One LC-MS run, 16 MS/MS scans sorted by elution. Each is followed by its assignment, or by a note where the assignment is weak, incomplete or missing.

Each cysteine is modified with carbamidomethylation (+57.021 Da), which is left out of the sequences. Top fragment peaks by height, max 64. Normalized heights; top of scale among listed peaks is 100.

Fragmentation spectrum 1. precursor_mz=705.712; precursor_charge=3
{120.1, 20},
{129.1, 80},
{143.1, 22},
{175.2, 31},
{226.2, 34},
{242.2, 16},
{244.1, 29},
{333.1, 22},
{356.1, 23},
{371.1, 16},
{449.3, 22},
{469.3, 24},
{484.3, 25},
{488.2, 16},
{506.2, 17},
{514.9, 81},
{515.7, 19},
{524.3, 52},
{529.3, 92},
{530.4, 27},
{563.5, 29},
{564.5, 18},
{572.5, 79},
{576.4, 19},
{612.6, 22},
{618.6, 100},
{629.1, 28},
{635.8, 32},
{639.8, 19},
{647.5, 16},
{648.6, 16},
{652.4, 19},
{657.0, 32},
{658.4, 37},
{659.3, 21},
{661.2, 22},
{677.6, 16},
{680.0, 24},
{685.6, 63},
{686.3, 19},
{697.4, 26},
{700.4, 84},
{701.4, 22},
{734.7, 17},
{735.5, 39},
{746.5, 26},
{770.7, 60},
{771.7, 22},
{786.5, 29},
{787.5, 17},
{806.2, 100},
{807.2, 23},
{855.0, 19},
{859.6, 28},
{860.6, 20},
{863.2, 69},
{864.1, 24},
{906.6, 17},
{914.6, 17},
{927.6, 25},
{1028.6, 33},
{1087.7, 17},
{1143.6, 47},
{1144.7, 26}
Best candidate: FDKNAAVLIN(deam)NQKEPVGTR (confidence 0.98)
Peak labels:
* 618.6 = y17+++
* 806.2 = y15++
* 529.3 = y5
* 514.9 = y9++
* 572.5 = y10++
* 863.2 = y16++
* 685.6 = y12++
* 770.7 = y14++
* 1143.6 = y10
* 658.4 = y6
* 1028.6 = y9
* 175.2 = y1
* 786.5 = y7
* 563.5 = y10-H2O++
* 629.1 = y11++
* 859.6 = b8
* 530.4 = y5 iso1
* 746.5 = b7
* 1144.7 = y10 iso1
* 333.1 = y3
* 659.3 = y6 iso1
* 120.1 = imm F
* 860.6 = b8 iso1
* 576.4 = b5
* 914.6 = y8
* 787.5 = y7 iso1
* 1087.7 = b10
* 647.5 = b6
* 488.2 = b4-NH3

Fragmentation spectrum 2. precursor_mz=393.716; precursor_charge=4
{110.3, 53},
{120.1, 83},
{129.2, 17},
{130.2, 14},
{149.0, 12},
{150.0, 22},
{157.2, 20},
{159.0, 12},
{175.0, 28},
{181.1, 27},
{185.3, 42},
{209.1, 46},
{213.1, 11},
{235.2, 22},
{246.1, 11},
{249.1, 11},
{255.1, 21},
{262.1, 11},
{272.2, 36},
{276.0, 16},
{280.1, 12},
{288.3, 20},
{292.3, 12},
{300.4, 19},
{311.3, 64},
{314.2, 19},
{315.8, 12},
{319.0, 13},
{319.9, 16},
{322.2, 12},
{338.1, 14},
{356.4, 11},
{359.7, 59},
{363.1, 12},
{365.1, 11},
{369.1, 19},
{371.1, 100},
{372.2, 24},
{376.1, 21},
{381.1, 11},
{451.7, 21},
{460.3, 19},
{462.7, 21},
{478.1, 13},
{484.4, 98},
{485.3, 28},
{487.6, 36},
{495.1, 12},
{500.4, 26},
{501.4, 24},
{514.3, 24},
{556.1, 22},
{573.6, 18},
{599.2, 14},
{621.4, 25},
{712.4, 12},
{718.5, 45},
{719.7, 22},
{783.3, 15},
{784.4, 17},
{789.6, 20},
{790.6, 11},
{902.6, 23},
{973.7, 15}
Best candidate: AN(deam)GFAHALAPHLVPR (confidence 0.90)
Peak labels:
* 371.1 = y3 or y10+++
* 484.4 = y4
* 120.1 = imm F
* 311.3 = y5++
* 359.7 = y6++
* 718.5 = y6
* 272.2 = y2
* 487.6 = y9++
* 175.0 = y1
* 485.3 = y4 iso1
* 621.4 = y5
* 902.6 = y8
* 556.1 = y10++
* 719.7 = y6 iso1
* 451.7 = y8++
* 157.2 = y1-H2O
* 300.4 = b6++
* 783.3 = b8
* 973.7 = y9
* 599.2 = b6
* 159.0 = a2

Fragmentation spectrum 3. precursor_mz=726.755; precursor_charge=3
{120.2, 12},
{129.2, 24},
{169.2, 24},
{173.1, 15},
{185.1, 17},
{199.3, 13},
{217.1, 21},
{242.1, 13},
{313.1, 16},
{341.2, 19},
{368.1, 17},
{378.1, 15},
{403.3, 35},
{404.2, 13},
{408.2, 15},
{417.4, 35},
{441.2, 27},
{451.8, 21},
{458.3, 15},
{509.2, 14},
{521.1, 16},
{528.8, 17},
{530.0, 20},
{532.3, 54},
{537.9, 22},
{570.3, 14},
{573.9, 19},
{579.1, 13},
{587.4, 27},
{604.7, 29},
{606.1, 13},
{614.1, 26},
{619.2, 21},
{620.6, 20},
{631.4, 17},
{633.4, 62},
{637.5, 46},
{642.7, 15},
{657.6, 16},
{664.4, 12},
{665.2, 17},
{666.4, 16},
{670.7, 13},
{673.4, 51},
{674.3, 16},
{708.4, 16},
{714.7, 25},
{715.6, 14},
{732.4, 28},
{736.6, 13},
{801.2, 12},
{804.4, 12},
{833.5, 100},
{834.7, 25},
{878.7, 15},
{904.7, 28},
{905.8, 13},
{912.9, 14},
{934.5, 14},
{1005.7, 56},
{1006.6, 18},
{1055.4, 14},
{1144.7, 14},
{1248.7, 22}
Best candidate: (fo)-VGKKPVPVPSGVTATVTGQTVK (confidence 0.90)
Peak labels:
* 833.5 = y8 or b8
* 633.4 = y6
* 1005.7 = y10
* 532.3 = y5
* 673.4 = y14++ or b14++
* 637.5 = b6
* 417.4 = b8++ or y8++
* 732.4 = y7
* 904.7 = y9
* 441.2 = b4
* 587.4 = b12++
* 129.2 = y1-H2O
* 537.9 = b11++
* 1248.7 = y13
* 1006.6 = y10 iso1
* 185.1 = b2
* 368.1 = b7++
* 313.1 = b3
* 458.3 = y4-NH3
* 905.8 = y9 iso1
* 664.4 = b14-H2O++ or y14-H2O++

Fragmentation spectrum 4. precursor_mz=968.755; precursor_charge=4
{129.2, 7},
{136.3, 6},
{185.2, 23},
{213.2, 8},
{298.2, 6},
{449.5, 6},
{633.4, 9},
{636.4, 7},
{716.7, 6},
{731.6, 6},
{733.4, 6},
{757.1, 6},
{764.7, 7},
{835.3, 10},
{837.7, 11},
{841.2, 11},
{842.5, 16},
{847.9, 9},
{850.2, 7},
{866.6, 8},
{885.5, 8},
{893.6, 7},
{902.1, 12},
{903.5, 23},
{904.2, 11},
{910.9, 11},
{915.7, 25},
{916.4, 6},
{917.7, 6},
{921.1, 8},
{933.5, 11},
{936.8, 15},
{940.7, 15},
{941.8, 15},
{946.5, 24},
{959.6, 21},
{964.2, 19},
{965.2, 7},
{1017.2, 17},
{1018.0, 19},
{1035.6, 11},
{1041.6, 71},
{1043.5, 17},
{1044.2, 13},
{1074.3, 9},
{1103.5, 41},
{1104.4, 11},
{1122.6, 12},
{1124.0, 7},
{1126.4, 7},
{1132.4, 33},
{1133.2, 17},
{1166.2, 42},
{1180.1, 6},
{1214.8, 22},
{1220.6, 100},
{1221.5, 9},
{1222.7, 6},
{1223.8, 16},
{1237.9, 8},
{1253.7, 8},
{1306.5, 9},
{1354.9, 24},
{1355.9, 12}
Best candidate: IVYTSSVATIKPHDDGTPADETRPLTPETAIGAYKR isolated at M+1 (confidence 0.99)
Peak labels:
* 1220.6 = y34+++
* 1041.6 = y29+++
* 1166.2 = y33+++
* 1103.5 = y31+++
* 1132.4 = y32+++
* 946.5 = y26+++
* 1354.9 = y25++
* 903.5 = y25+++
* 185.2 = a2
* 959.6 = y17++
* 964.2 = parent-H2O++++
* 1043.5 = y19++
* 1122.6 = y21++
* 902.1 = y16++
* 837.7 = y15++
* 1035.6 = b10
* 933.5 = b18-NH3++ or b18-H2O++
* 1074.3 = y30+++
* 1306.5 = y24++
* 633.4 = b6-H2O
* 1237.9 = y23++
* 213.2 = b2
* 893.6 = b17++
* 1180.1 = y22++
* 136.3 = imm Y
* 757.1 = b14++

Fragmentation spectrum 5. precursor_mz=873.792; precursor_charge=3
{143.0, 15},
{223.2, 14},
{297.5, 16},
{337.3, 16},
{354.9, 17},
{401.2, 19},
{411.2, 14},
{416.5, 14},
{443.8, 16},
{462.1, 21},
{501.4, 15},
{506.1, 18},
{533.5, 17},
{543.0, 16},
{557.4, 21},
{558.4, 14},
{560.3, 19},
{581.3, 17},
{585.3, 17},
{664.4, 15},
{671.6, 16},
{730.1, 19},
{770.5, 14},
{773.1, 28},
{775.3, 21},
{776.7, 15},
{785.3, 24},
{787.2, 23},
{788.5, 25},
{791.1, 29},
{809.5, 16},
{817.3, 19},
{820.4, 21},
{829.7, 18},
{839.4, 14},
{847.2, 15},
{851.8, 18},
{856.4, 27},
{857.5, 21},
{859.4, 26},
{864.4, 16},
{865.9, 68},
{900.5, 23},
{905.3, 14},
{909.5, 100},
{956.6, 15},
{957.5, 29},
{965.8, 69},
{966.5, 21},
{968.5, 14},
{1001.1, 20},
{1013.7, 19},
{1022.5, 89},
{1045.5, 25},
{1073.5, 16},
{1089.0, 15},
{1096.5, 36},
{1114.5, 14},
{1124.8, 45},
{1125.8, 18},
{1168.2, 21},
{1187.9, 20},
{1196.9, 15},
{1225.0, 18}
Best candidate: GAVGSGFIISADGYVVTNNHVVDKAK isolated at M+1 (confidence 0.20); alternatively GAVGSGFIISADGYVVTN(deam)NHVVDKAK (confidence 0.10); alternatively GAVGSGFIISADGYVVTNN(deam)HVVDKAK (confidence 0.10)
The extra dalton could be deamidation or an isotope peak.
Peak labels for the first candidate:
* 1022.5 = y19++
* 965.8 = y18++
* 865.9 = y16++
* 560.3 = y5
* 411.2 = b6-H2O

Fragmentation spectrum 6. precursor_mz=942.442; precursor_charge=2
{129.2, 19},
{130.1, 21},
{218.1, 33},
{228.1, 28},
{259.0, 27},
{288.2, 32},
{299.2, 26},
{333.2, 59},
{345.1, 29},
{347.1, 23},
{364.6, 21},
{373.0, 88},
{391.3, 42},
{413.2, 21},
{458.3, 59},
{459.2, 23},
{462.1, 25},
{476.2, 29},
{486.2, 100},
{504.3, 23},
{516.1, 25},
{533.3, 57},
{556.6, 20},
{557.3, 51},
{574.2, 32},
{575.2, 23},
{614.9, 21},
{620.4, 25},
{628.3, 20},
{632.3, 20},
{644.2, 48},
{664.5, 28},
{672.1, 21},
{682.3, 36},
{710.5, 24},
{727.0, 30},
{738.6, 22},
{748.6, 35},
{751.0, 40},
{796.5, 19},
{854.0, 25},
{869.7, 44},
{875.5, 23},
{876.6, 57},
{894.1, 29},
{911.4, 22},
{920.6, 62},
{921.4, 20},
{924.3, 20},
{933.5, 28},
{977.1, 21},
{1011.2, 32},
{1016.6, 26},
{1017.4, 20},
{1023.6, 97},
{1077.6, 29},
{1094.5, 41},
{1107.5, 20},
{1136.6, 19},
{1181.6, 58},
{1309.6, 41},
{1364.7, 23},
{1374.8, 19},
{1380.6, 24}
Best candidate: EFGGLAQSAFQQSAEN(deam)AK (confidence 0.99)
Peak labels:
* 486.2 = b5-H2O
* 1023.6 = y9
* 333.2 = y3
* 1181.6 = y11
* 876.6 = y8
* 533.3 = y5
* 557.3 = b6-H2O
* 391.3 = b4
* 1309.6 = y12
* 1094.5 = y10
* 748.6 = y7
* 218.1 = y2
* 476.2 = a5
* 1077.6 = y10-NH3
* 933.5 = parent-H2O++
* 259.0 = b2-H2O
* 462.1 = y4
* 620.4 = y6
* 1380.6 = y13
* 504.3 = b5
* 738.6 = y14-H2O++
* 130.1 = y1-NH3
* 1136.6 = b11
* 129.2 = y1-H2O

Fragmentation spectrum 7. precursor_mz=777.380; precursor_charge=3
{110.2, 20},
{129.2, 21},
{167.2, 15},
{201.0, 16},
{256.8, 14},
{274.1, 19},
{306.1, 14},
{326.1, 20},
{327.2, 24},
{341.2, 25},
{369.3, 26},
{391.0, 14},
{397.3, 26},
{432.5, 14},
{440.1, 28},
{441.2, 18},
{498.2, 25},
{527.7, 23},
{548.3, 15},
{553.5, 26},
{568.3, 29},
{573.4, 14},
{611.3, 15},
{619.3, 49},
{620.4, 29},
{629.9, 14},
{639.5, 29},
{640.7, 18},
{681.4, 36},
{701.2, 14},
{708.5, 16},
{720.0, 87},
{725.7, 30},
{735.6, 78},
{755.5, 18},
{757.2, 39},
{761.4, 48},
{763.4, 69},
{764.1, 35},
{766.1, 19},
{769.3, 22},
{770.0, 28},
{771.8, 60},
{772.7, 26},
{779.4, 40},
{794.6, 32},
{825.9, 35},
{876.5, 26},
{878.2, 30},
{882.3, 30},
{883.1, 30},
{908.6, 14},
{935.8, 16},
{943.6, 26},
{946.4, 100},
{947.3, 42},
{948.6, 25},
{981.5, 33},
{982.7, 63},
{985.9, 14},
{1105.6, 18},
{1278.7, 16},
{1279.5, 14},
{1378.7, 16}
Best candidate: (carb)-MGHAGAIISATGDSAAEKAEIMR (confidence 0.70)
Peak labels:
* 946.4 = y19++
* 771.8 = parent-H2O+++
* 619.3 = y5
* 681.4 = b7
* 981.5 = y20++
* 794.6 = b8
* 883.1 = b19-H2O++
* 725.7 = y14++
* 882.3 = y17++
* 568.3 = b6
* 639.5 = y12++
* 440.1 = b4
* 553.5 = y10++
* 876.5 = y7
* 369.3 = b3
* 341.2 = a3 or b7++
* 527.7 = b11++
* 769.3 = y15++
* 110.2 = imm H
* 1105.6 = y10
* 1378.7 = y13
* 548.3 = y4
* 611.3 = y11++
* 908.6 = y18-H2O++
* 306.1 = y2

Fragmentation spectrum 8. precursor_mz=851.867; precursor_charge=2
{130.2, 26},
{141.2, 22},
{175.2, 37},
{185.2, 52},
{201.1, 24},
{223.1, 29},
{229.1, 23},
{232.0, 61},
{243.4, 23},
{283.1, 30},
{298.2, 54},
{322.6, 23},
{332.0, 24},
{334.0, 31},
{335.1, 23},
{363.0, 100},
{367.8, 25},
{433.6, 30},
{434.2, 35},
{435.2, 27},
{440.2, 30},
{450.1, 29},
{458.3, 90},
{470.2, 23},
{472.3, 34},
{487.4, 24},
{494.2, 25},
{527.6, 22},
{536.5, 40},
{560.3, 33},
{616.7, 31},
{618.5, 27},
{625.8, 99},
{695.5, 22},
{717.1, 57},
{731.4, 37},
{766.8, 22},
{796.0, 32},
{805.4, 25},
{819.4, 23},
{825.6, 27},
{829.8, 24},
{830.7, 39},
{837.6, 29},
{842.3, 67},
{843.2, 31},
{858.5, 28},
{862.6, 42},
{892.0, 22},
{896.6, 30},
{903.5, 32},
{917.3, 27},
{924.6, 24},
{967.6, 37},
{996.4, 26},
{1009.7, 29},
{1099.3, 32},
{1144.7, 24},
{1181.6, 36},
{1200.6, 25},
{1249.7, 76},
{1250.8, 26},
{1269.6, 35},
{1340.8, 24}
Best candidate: (carb)-GMMASTNDAYCPTLK (confidence 0.40)
Peak labels:
* 363.0 = b3
* 458.3 = y4
* 232.0 = b2
* 967.6 = y8
* 1269.6 = y11
* 434.2 = b4
* 618.5 = y5
* 130.2 = y1-NH3
* 1340.8 = y12

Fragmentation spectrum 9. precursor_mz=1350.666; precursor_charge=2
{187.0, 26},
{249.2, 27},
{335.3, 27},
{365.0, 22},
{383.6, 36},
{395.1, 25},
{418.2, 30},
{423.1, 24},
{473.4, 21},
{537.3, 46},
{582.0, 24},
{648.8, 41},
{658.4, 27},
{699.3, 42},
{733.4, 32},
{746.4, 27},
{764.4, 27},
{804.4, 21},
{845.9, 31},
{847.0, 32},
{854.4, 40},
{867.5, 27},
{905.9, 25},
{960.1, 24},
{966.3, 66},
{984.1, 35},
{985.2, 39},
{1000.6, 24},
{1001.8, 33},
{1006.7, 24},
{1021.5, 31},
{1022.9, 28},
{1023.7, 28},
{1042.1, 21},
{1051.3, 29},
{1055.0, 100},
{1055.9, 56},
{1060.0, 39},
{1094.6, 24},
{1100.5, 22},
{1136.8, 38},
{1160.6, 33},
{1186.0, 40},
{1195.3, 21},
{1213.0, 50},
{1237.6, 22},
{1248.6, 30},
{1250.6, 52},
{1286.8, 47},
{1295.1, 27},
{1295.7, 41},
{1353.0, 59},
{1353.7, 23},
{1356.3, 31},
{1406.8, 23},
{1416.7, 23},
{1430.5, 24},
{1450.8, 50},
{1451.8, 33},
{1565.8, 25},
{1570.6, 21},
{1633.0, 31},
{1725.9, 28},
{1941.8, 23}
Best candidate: LYGEEPANFLDVGGGASEEKVTAAFK isolated at M+1 (confidence 0.90)
Peak labels:
* 1055.0 = y21++
* 1450.8 = y15
* 537.3 = y5
* 1451.8 = y15 iso1
* 1021.5 = b9
* 418.2 = y4-H2O
* 249.2 = a2
* 764.4 = y7
* 746.4 = y7-H2O
* 1565.8 = y16
* 365.0 = y3
* 1237.6 = y12

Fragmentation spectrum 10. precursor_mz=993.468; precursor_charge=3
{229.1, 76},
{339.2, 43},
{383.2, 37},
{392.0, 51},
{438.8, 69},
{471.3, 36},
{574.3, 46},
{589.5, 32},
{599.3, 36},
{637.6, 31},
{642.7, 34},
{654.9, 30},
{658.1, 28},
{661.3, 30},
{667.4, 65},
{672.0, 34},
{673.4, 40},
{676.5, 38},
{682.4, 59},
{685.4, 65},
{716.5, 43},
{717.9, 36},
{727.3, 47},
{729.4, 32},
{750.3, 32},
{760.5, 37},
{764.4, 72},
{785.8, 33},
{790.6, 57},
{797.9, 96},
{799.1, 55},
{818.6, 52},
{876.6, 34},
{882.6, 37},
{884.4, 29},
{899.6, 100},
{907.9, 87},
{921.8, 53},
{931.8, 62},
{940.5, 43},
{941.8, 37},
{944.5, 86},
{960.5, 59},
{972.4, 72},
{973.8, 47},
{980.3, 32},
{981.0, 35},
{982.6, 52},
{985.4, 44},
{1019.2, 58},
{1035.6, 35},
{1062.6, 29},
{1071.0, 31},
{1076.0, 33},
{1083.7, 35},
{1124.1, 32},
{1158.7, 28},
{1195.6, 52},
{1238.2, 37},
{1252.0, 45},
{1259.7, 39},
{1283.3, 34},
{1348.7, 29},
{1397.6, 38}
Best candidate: no reliable match

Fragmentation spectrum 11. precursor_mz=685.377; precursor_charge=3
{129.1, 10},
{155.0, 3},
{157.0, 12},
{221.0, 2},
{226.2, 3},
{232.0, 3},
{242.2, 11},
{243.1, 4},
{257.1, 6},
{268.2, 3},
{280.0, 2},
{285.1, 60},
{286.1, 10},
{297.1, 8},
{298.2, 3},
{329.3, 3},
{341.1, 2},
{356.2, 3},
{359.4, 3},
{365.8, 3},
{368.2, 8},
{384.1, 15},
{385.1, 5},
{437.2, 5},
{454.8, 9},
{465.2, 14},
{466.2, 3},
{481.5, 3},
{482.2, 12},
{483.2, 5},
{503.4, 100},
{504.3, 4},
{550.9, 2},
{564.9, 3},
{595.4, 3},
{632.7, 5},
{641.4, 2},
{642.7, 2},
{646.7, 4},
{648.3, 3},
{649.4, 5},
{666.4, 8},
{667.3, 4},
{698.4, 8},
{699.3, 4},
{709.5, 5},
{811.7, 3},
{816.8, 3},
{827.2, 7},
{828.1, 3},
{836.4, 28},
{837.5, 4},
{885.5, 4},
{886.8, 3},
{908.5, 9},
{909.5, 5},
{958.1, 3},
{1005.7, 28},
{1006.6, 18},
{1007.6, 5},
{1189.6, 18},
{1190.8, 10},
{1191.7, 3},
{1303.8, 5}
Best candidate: (carb)-LQVPAGAANPSPPIGPALGQR (confidence 0.90)
Peak labels:
* 503.4 = y10++
* 285.1 = b2
* 1005.7 = y10
* 836.4 = y18++
* 1006.6 = y10 iso1
* 1189.6 = y12
* 384.1 = b3
* 482.2 = b10++
* 157.0 = b1
* 1190.8 = y12 iso1
* 129.1 = a1
* 454.8 = y9++
* 908.5 = y9
* 698.4 = y7
* 257.1 = a2
* 385.1 = b3 iso1
* 909.5 = y9 iso1
* 1303.8 = y13
* 885.5 = y19++
* 699.3 = y7 iso1
* 356.2 = a3
* 595.4 = y12++
* 641.4 = y6

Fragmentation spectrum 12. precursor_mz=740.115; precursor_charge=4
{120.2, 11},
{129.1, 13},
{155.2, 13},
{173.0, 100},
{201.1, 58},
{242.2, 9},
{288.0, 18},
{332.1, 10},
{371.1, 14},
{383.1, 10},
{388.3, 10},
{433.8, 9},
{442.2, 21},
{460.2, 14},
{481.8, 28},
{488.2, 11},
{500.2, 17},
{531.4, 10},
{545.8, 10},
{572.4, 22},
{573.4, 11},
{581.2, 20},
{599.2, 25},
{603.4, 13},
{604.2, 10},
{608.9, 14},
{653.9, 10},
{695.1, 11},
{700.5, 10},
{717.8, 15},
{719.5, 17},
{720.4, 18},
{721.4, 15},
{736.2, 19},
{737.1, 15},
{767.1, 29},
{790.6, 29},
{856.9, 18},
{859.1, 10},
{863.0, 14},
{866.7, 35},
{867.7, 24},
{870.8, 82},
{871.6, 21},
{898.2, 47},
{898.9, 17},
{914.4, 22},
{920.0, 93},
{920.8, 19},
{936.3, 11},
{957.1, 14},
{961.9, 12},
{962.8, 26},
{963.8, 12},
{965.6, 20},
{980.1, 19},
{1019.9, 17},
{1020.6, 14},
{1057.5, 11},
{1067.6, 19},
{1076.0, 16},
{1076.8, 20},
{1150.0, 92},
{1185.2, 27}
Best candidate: AEN(deam)GDTAFLDKPESEEEEVFFALLKK (confidence 0.90)
Peak labels:
* 173.0 = a2
* 920.0 = y24+++
* 1150.0 = y19++
* 201.1 = b2
* 898.2 = y15++
* 866.7 = y7
* 790.6 = y20+++
* 599.2 = y15+++
* 867.7 = y7 iso1
* 572.4 = y5
* 965.6 = y8
* 288.0 = a3
* 1019.9 = y17++
* 719.5 = y6
* 1076.0 = y18++
* 129.1 = y1-H2O
* 961.9 = y16++
* 488.2 = b5
* 120.2 = imm F
* 573.4 = y5 iso1
* 388.3 = y3
* 859.1 = b16-H2O++
* 433.8 = y7++

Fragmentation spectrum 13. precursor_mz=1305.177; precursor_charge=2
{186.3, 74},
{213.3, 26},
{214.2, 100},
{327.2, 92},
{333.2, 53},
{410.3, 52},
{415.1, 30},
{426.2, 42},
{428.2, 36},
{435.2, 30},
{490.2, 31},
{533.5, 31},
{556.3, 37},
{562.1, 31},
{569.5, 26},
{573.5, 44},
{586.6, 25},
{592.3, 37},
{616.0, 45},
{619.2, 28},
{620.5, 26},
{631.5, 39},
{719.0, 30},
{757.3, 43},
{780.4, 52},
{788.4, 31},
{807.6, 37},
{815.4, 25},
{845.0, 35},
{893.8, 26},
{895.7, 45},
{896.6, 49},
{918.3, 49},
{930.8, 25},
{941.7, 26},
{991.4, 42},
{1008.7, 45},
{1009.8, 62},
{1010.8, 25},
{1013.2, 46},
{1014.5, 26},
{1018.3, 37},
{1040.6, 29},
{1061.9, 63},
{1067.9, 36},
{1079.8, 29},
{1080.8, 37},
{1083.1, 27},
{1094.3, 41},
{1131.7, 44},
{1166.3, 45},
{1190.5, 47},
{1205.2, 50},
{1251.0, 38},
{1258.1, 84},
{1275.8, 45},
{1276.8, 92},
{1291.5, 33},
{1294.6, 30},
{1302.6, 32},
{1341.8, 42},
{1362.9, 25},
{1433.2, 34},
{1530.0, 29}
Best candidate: NVLTYGVGGSLDSAPVALN(deam)STANFLK (confidence 0.90)
Peak labels:
* 214.2 = b2
* 327.2 = b3
* 186.3 = a2
* 1061.9 = b11
* 410.3 = b4-H2O
* 780.4 = y7
* 895.7 = y8
* 1275.8 = y12
* 1008.7 = y9
* 573.5 = b5-H2O
* 631.5 = b6-NH3
* 592.3 = y5
* 428.2 = b4
* 1079.8 = y10
* 620.5 = a6
* 930.8 = b10-H2O

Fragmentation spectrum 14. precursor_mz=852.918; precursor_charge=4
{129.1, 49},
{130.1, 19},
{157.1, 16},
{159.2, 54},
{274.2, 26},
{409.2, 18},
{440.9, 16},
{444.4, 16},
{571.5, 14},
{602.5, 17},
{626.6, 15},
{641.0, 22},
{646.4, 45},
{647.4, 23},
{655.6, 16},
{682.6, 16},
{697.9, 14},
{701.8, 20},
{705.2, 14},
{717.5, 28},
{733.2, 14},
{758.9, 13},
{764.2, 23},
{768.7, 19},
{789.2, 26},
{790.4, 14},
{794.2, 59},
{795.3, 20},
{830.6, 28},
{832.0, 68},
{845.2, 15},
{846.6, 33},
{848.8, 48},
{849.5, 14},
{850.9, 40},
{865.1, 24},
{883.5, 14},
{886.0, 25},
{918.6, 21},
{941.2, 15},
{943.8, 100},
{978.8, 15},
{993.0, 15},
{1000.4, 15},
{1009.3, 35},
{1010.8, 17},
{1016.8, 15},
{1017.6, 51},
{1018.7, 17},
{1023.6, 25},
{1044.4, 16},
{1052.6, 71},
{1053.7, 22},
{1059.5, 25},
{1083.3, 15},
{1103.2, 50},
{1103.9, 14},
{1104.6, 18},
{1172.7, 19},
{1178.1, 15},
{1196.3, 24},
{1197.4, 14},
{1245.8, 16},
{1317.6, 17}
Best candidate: ITKPFSDEVWTSMDALGERIDADLAEQDVR isolated at M+1 (confidence 0.99)
Peak labels:
* 943.8 = y17++
* 1052.6 = y19++
* 794.2 = y14++
* 159.2 = imm W
* 1017.6 = b9
* 1103.2 = y20++
* 646.4 = y5
* 850.9 = y15++
* 1009.3 = y18++
* 717.5 = y6
* 830.6 = y7
* 274.2 = y2
* 886.0 = y16++
* 1196.3 = y21++
* 647.4 = y5 iso1
* 918.6 = b8
* 1018.7 = b9 iso1
* 602.5 = b10++
* 157.1 = y1-H2O
* 1245.8 = y22++

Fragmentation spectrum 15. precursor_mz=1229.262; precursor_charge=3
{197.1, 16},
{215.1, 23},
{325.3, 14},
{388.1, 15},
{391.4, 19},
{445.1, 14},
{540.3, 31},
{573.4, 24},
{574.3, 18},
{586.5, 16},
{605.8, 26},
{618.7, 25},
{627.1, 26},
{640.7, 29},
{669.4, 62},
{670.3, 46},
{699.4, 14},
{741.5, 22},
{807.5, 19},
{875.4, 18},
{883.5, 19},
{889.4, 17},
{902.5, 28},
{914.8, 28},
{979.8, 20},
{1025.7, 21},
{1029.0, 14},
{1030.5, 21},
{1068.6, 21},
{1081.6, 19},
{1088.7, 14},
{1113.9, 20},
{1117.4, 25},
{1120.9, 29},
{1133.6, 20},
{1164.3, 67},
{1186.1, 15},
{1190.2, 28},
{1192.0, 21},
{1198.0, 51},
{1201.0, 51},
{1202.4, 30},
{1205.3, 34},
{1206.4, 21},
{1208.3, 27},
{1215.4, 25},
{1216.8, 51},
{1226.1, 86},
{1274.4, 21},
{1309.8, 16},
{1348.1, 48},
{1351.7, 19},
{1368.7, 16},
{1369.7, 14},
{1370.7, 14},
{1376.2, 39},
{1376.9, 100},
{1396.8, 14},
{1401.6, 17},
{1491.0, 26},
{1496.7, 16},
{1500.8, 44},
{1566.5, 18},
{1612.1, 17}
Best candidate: ITDNGGETFGFN(deam)AQTEEYVDMIQAGIVDPAKVVR (confidence 0.65); alternatively ITDN(deam)GGETFGFNAQTEEYVDMIQAGIVDPAKVVR (confidence 0.10); alternatively ITDNGGETFGFNAQ(deam)TEEYVDMIQAGIVDPAKVVR (confidence 0.10)
The doubt is over which residue is modified.
Peak labels for the first candidate:
* 669.4 = y6
* 1216.8 = y22++
* 1348.1 = y24++
* 1376.2 = y25++
* 540.3 = b6-H2O
* 627.1 = y12++
* 1117.4 = y20++
* 215.1 = b2
* 1274.4 = y23++
* 883.5 = y8
* 1081.6 = y30+++
* 1612.1 = y15
* 1496.7 = y14
* 197.1 = b2-H2O
* 1029.0 = b19-H2O++

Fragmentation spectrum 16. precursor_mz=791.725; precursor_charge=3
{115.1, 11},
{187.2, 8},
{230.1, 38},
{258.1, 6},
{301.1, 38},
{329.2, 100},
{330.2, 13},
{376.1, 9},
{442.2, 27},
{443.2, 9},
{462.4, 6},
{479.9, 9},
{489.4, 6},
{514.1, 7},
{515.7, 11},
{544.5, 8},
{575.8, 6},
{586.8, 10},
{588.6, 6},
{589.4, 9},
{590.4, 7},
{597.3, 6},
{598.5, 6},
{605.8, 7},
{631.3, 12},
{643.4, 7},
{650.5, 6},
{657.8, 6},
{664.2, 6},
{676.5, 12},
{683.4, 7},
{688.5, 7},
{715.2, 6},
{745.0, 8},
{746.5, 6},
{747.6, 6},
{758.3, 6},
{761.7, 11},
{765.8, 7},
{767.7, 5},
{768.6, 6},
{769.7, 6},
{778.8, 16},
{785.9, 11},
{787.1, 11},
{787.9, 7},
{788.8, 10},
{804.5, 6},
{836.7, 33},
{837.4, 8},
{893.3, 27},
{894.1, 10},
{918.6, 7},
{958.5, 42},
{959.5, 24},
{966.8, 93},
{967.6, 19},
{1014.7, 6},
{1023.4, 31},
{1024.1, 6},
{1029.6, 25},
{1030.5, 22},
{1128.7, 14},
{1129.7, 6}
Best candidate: (carb)-ADVIFLDLEDAVAPDDKEQAR (confidence 0.85)
Peak labels:
* 329.2 = b3
* 966.8 = y17++
* 958.5 = y8
* 301.1 = a3
* 230.1 = b2
* 836.7 = y15++
* 1023.4 = y18++
* 442.2 = b4
* 893.3 = y16++
* 1029.6 = y9
* 959.5 = y8 iso1
* 778.8 = y14++
* 1128.7 = y10
* 631.3 = y5
* 785.9 = parent-H2O+++
* 115.1 = b1
* 589.4 = b5
* 443.2 = b4 iso1
* 479.9 = y8++
* 657.8 = y12++
* 746.5 = y6
* 1129.7 = y10 iso1

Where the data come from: The sample was sourced from Methylorubrum extorquens PA1. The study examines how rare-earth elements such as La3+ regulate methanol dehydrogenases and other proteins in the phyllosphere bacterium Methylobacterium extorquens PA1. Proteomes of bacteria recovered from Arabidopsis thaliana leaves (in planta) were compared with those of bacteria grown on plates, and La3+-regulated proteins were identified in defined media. Recorded for this sample: strain: PA1; material: bacterial cells. Digestion: trypsin. The mass spectrometer used was Orbitrap Fusion, with HCD as the fragmentation method. Fragment m/z values are accurate only to about 0.5.